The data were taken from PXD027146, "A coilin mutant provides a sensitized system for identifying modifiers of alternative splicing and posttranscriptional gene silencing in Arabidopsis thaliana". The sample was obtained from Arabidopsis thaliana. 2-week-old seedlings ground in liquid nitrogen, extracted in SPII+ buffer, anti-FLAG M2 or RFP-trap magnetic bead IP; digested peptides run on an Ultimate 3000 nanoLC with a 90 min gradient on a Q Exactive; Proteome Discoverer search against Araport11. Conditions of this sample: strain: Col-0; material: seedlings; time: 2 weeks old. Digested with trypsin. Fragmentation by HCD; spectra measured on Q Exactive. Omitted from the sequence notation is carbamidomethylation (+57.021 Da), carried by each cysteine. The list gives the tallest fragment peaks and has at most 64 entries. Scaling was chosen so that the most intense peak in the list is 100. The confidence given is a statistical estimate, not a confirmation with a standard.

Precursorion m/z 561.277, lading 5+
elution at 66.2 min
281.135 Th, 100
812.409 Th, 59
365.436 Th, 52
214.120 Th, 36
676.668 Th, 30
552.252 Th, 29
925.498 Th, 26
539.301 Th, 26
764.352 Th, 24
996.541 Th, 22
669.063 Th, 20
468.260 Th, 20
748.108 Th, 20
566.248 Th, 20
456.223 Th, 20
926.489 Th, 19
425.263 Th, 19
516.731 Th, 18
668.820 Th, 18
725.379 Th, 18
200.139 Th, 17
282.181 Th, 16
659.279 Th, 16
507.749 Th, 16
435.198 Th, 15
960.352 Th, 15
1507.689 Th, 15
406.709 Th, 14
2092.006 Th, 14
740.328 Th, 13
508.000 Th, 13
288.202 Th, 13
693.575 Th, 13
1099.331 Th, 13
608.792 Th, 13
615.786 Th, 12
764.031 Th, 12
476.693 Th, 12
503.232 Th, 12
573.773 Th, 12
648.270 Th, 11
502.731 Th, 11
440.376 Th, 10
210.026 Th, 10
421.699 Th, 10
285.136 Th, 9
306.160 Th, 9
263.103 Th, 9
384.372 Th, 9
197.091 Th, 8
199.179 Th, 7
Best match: VNLWFDPSRDFHEYAISWNHLR
Confidence: highly likely, 90%
Mods: none; Formula: C131H180N36O34; Backbone bonds with an ion: 10 of 21; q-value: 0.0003
Peak identities:
281.135 Th, 100 ?
812.409 Th, 59 y6
365.436 Th, 52 ?
214.120 Th, 36 b2
676.668 Th, 30 y16(3+)
552.252 Th, 29 ?
925.498 Th, 26 y7
539.301 Th, 26 y4
764.352 Th, 24 ?
996.541 Th, 22 y8
669.063 Th, 20 ?
468.260 Th, 20 ?
748.108 Th, 20 ?
566.248 Th, 20 ?
456.223 Th, 20 ?
926.489 Th, 19 ?
425.263 Th, 19 y3
516.731 Th, 18 ?
668.820 Th, 18 ?
725.379 Th, 18 y5
200.139 Th, 17 ?
282.181 Th, 16 ?
659.279 Th, 16 ?
507.749 Th, 16 ?
435.198 Th, 15 ?
960.352 Th, 15 ?
1507.689 Th, 15 ?
406.709 Th, 14 y6(2+)
2092.006 Th, 14 ?
740.328 Th, 13 ?
508.000 Th, 13 ?
288.202 Th, 13 y2
693.575 Th, 13 ?
1099.331 Th, 13 ?
608.792 Th, 13 ?
615.786 Th, 12 ?
764.031 Th, 12 y18(3+)
476.693 Th, 12 ?
503.232 Th, 12 ?
573.773 Th, 12 ?
648.270 Th, 11 ?
502.731 Th, 11 ?
440.376 Th, 10 ?
210.026 Th, 10 ?
421.699 Th, 10 ?
285.136 Th, 9 ?
306.160 Th, 9 ?
263.103 Th, 9 ?
384.372 Th, 9 ?
197.091 Th, 8 b2-17
199.179 Th, 7 ?